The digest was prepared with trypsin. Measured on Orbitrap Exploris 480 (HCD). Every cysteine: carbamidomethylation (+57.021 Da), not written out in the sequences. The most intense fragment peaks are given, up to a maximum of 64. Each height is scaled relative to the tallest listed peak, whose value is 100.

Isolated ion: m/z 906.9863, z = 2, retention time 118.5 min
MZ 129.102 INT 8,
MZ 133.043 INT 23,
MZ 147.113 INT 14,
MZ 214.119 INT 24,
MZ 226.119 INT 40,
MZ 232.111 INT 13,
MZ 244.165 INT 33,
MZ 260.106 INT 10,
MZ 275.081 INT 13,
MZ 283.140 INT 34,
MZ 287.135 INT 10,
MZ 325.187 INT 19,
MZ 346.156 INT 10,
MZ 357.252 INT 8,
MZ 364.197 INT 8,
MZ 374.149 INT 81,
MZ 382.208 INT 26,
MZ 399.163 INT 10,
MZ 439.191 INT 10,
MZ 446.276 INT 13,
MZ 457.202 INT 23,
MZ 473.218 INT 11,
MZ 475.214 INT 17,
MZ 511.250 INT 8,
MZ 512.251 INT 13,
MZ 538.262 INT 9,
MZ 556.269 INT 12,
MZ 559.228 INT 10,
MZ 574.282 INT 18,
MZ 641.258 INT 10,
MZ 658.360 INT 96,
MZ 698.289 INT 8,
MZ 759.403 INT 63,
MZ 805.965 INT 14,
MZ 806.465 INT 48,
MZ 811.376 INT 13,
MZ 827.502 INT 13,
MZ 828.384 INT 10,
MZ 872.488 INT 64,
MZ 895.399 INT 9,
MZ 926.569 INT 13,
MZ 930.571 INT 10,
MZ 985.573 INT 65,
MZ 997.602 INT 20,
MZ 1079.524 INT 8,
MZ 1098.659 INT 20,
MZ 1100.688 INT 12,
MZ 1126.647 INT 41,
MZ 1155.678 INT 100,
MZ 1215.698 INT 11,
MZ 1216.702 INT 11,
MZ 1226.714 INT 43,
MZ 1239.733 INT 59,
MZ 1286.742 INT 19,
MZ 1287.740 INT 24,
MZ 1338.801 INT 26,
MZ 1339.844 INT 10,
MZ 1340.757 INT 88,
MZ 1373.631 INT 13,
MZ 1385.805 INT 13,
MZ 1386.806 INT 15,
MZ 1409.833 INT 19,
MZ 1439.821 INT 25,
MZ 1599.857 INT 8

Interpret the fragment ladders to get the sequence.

The neutral mass is 1811.958 Da for the 2+ precursor at m/z 906.9863.

Start at 19.018 (water plus a proton) and follow the y series from the C-terminus:
y1 147.113: +128.095 = K
y3 446.276: +299.163 = a gap that could be L/I + W
y5 658.360: +212.084 = a gap that could be D + P
y6 759.403: +101.043 = T
y7 872.488: +113.085 = L/I
y8 985.573: +113.085 = L/I
y9 1098.659: +113.086 = L/I
y10 1155.678: +57.019 = G
y11 1226.714: +71.036 = A
y12 1340.757: +114.043 = N
y13 1439.821: +99.064 = V
y14 1599.857: +160.036 = C(+57.02)
Remainder from the last y ion to MH+: 213.11 = a gap that could be G + R, or N + V

b ladder as read from the N-terminus, with a proton (1.007) as the base:
b2 214.119: +213.112 = a gap that could be G + R, or N + V
b3 374.149: +160.030 = C(+57.02)
b4 473.218: +99.069 = V

Reading, N- to C-terminus: <213.112>CVNAGLLLT<212.084><299.163>K (unresolved stretches are given as masses). Any L could be I.

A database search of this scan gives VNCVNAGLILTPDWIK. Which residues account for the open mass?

213.112 Da is VN, whose residues add up to 213.111.
212.084 Da is PD, whose residues add up to 212.080.
299.163 Da is WI, whose residues add up to 299.163.
Peptide mass: 1811.960 Da (calculated).

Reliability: secure
Marked peaks: [(1155.678, "y10"), (658.360, "y5"), (1340.757, "y12"), (374.149, "b3"), (985.573, "y8"), (872.488, "y7"), (759.403, "y6"), (1226.714, "y11"), (1439.821, "y13"), (214.119, "b2"), (133.043, "imm. C(cam)"), (1098.659, "y9"), (147.113, "y1"), (232.111, "int CV-28"), (446.276, "y3"), (512.251, "int PDWI"), (811.376, "b8-17"), (275.081, "int NC"), (473.218, "b4"), (260.106, "int CV"), (346.156, "a3"), (399.163, "int PDW"), (698.289, "b7-17"), (1599.857, "y14"), (129.102, "y1-18")]
Further peaks fit a co-eluting peptide: STSGAAVIEAVNTALALPK, charge 2, m/z 907.00; its peaks: y2 244.165, y3 357.252, b6 475.214, b7 574.282, y8 827.502, y9 926.569, y10 997.602, y11 1126.647, y12 1239.733, y13 1338.801, y14 1409.833